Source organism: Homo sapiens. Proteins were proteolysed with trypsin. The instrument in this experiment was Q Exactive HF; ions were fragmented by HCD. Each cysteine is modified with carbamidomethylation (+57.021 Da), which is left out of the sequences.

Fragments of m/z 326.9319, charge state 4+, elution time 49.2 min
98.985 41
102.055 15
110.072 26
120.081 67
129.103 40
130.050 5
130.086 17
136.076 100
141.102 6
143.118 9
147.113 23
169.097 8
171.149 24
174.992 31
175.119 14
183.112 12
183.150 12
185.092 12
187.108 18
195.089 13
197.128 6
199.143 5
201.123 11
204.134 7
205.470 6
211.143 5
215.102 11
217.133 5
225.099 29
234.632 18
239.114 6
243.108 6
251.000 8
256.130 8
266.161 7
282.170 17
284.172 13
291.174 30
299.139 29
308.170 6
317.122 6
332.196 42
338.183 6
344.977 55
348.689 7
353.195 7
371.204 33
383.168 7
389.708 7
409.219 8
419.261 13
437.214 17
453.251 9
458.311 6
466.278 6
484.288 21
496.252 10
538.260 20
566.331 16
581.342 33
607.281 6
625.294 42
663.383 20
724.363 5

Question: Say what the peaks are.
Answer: y1 147.113, y2 284.172, y3 371.204, y4 484.288, y5 581.342, y5²⁺ 291.174, b4 383.168, b5 496.252, b6 625.294, b7 724.363, y1-H2O 129.103, y1-NH3 130.086, y2-H2O 266.161, y3-H2O 353.195, y4-H2O 466.278, y5-H2O²⁺ 282.170, y6-NH3 663.383, y6-NH3²⁺ 332.196, b6-H2O 607.281, int. HGL 308.170, int. LSH 338.183, int. THGL 409.219, int. HGLE 437.214, imm E 102.055, imm H 110.072

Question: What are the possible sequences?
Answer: STHGLEVPLSHK (secure, 99%)

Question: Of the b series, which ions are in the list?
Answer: b4, b5, b6 and b7.

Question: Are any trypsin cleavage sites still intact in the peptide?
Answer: Zero missed sites.